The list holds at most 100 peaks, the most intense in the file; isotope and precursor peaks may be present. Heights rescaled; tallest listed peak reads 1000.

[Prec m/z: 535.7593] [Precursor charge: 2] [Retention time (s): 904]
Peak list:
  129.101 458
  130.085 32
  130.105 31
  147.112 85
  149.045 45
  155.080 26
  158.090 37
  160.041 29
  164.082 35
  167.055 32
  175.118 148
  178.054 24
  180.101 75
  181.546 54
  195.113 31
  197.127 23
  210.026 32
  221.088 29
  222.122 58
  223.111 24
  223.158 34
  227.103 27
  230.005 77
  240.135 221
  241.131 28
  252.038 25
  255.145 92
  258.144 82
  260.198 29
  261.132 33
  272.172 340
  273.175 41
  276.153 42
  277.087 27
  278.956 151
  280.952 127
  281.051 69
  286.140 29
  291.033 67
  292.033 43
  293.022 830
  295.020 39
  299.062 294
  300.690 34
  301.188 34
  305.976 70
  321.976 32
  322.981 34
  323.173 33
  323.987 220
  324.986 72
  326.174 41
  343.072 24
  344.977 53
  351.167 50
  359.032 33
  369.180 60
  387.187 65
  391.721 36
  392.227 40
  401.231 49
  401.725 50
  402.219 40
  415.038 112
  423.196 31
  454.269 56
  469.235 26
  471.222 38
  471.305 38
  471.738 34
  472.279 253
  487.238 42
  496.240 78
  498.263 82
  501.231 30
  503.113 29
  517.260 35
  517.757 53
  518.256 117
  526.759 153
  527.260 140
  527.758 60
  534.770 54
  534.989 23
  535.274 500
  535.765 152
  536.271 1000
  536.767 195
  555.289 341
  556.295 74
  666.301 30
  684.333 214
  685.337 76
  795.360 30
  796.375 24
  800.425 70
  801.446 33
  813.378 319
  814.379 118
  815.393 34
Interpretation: EKEEGPEPR, probability 99%
PTMs: none
Molecular formula: C44H71N13O18
Calculated mass: 1069.5040 Da
Share of listed intensity explained: 27%
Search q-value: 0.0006
Protein: Synaptotagmin-like protein 1 (SYTL1, Q8IYJ3)
Organism: Homo sapiens
Measured neutral mass: 1069.504 Da
Residues the ladder does not order: E1-K2, P6-E7
Annotated peaks:
y5 555.29
y2 272.17
y7 813.38
b2-H2O 240.14
y6 684.33
precursor-H2O++ 526.76
y1 175.12
precursor-H2O++ M+1 527.26
y7 M+1 814.38
y2-NH3 255.15
y4 498.26
b2 258.14
y6 M+1 685.34
y5 M+1 556.30
b3 387.19
b3-H2O 369.18
precursor-H2O++ M+2 527.76
y2 M+1 273.18
y1-NH3 158.09
y7-H2O 795.36

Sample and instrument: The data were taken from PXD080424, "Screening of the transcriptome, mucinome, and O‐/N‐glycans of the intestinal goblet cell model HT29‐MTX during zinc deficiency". The sample was prepared from Homo sapiens. Digestion was done with trypsin. The instrument in this experiment was Orbitrap Eclipse; ions were fragmented by HCD.